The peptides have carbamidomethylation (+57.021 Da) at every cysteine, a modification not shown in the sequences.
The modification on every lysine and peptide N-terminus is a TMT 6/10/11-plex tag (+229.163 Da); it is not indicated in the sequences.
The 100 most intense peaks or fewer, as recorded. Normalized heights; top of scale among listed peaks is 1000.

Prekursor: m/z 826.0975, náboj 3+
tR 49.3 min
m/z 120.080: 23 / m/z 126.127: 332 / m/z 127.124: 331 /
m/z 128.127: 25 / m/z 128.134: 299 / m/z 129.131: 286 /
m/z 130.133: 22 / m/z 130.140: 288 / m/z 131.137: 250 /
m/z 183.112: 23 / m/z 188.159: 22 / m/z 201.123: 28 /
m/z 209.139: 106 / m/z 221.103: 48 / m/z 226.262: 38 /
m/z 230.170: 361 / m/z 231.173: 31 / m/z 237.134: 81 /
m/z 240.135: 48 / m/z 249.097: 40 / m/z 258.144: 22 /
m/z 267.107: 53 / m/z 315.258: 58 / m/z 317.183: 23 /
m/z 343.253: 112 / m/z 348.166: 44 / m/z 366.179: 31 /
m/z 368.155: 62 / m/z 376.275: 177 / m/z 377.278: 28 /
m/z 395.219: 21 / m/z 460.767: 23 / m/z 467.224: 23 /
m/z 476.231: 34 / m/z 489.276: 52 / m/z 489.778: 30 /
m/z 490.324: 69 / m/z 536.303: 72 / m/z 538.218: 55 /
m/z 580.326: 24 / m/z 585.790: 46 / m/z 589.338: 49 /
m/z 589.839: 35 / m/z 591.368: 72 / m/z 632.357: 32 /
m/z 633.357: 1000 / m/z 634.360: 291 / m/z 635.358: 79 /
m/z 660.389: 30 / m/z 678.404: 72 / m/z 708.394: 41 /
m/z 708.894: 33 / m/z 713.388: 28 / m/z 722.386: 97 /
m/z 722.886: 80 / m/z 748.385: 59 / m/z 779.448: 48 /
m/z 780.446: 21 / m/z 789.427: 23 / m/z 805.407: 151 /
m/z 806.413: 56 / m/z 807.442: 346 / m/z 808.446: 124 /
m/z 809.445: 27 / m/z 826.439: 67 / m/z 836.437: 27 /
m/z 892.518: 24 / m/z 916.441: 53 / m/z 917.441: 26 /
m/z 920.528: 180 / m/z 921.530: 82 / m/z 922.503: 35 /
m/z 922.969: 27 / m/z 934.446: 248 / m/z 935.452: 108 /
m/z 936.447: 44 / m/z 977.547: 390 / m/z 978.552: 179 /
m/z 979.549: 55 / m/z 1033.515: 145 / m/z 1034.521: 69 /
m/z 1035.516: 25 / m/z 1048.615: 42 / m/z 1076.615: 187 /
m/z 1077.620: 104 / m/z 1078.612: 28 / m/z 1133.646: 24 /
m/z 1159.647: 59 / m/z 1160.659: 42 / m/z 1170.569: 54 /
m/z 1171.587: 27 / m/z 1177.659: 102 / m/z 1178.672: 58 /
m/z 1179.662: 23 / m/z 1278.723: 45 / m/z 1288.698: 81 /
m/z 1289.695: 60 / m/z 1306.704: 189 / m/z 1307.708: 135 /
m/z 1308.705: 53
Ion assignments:
m/z 376.275: y1
m/z 536.303: y2
m/z 633.357: y3
m/z 317.183: y3 2+
m/z 748.385: y4
m/z 805.407: y5
m/z 934.446: y6
m/z 1033.515: y7
m/z 1170.569: y8
m/z 585.790: y8 2+
m/z 343.253: b1
m/z 490.324: b2
m/z 591.368: b3
m/z 678.404: b4
m/z 807.442: b5
m/z 920.528: b6
m/z 977.547: b7
m/z 1076.615: b8
m/z 1177.659: b9
m/z 1306.704: b10
m/z 722.386: b11 2+
m/z 836.437: b13 2+
m/z 366.179: y4-NH3 2+
m/z 916.441: y6-H2O
m/z 660.389: b4-H2O
m/z 789.427: b5-H2O
m/z 1159.647: b9-H2O
m/z 1288.698: b10-H2O
m/z 315.258: a1
m/z 779.448: a5
m/z 1048.615: a8
m/z 183.112: internal VT-H2O
m/z 201.123: internal VT
m/z 209.139: internal HV-CO
m/z 237.134: internal HV
m/z 240.135: internal GVT-H2O
m/z 249.097: internal EH-H2O
m/z 258.144: internal GVT
m/z 267.107: internal EH
m/z 368.155: internal TEH
m/z 467.224: internal VTEH
m/z 120.080: F immonium
m/z 230.170: cleaved tag
m/z 126.127: reporter ion
m/z 127.124: reporter ion
m/z 128.127: reporter ion
m/z 128.134: reporter ion
m/z 129.131: reporter ion
m/z 130.133: reporter ion
m/z 130.140: reporter ion
m/z 131.137: reporter ion
m/z 231.173: cleaved tag M+1
m/z 377.278: y1 M+1
m/z 634.360: y3 M+1
m/z 635.358: y3 M+2
m/z 722.886: b11 2+ M+1
m/z 780.446: a5 M+1
m/z 806.413: y5 M+1
m/z 808.446: b5 M+1
m/z 809.445: b5 M+2
m/z 917.441: y6-H2O M+1
m/z 921.530: b6 M+1
m/z 935.452: y6 M+1
m/z 936.447: y6 M+2
m/z 978.552: b7 M+1
m/z 979.549: b7 M+2
m/z 1034.521: y7 M+1
m/z 1035.516: y7 M+2
m/z 1077.620: b8 M+1
m/z 1160.659: b9-H2O M+1
m/z 1178.672: b9 M+1
m/z 1289.695: b10-H2O M+1
m/z 1307.708: b10 M+1
m/z 1308.705: b10 M+2
Candidate: LFTSELGVTEHVEGDPCK [99%]
PTMs: only the fixed ones; Mass error: -0.6 ppm; Share of listed intensity explained: 91%; From protein: Triple functional domain protein (TRIO, O75962); Position in protein: 1537-1554; Measured neutral mass: 2475.271 Da; Order not shown by the fragments: none

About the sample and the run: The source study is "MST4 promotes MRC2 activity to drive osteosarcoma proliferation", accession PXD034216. The sample originates from Homo sapiens. Sample conditions: strain: SaOS-2; material: osteosarcoma cells; tmt mix: MST4 overexpression and empty vector control, three replicates each. Proteolysis: trypsin. The peptide ions were fragmented by HCD; the mass spectrometer was Orbitrap Fusion.